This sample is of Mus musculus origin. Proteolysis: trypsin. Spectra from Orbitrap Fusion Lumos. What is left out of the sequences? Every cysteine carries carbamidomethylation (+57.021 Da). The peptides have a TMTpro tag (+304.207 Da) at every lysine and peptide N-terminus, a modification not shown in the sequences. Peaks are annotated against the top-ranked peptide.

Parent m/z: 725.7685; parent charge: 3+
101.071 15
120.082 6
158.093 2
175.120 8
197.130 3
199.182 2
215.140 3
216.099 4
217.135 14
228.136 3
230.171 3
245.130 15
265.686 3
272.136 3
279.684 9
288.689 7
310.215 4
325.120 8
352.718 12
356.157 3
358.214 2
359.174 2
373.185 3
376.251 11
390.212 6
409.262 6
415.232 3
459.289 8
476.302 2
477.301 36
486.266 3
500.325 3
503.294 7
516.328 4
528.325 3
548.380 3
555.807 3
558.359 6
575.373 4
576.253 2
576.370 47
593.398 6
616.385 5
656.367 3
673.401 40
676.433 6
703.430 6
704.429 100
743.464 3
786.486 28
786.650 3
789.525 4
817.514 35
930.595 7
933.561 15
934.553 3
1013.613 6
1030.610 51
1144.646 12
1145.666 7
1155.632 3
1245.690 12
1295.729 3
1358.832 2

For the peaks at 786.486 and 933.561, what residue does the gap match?
The peaks are 147.075 apart, matching phenylalanine (F) with residue mass 147.068.

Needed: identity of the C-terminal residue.
Arginine (R).

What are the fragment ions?
175.120: y1+ +R
390.212: y3+ +TN
503.294: y4+ +L
616.385: y5+ +L
673.401: y6+ +G
786.486: y7+ +I
933.561: y8+ +F
1030.610: y9+ +P
1144.646: y10+ +N
1245.690: y11+ +T
376.251: b1+ +A
477.301: b2+ +T
576.370: b3+ +V
704.429: b4+ +Q
817.514: b5+ +L
930.595: b6+ +L
158.093: y1-NH3+
272.136: y2-NH3+
373.185: y3-NH3+
486.266: y4-NH3+
656.367: y6-NH3+
459.289: b2-H2O+
558.359: b3-H2O+
548.380: a3+
676.433: a4+
197.130: int(LT-H2O)
215.140: int(LT)
216.099: int(TN)
217.135: int(PF-CO)
228.136: int(VQ)
245.130: int(PF)
358.214: int(PFI)
359.174: int(NPF)
101.071: Q immonium
120.082: F immonium

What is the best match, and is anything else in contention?
ATVQLLTNPFIGLLTNR
Conf.: 99%

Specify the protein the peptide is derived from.
Synaptic vesicular amine transporter (Slc18a2, Q8BRU6), residues 142 to 158.